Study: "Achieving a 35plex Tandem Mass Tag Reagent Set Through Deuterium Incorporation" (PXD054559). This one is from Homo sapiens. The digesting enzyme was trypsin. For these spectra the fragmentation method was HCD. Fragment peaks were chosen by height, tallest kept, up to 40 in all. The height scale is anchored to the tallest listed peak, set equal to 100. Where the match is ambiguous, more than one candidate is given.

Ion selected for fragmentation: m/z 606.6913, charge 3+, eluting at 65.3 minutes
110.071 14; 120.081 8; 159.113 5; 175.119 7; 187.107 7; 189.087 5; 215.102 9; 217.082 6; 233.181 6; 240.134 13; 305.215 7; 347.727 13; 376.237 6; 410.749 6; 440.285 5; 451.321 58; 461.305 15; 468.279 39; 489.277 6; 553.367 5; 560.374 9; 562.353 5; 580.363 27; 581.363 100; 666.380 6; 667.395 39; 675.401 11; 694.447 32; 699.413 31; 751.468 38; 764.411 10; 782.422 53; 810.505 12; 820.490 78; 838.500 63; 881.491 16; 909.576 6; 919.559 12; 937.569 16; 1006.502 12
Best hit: [TMTpro]-YILGSVVDSEK[TMTpro] (prob. 99%)
PTMs: a TMTpro tag on the N-terminus and a TMTpro tag on K11
Monoisotopic mass: 1817.0432 Da
Backbone bonds with an ion: 10 of 10
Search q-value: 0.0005
Observed mass: 1817.052 Da
Interpreted peaks: internal SV-CO at 159.11; internal SV at 187.11; internal SE-CO at 189.09; internal VD at 215.10; internal SE at 217.08; tag ion at 305.22; a1 at 440.29; y1 at 451.32; b1 at 468.28; a2 at 553.37; y2-H2O at 562.35; y2 at 580.36; b2 at 581.36; y3 at 667.40; b3 at 694.45; b4 at 751.47; y4-H2O at 764.41; y4 at 782.42; a5 at 810.51; b5-H2O at 820.49; b5 at 838.50; y5 at 881.49; a6 at 909.58; b6-H2O at 919.56; b6 at 937.57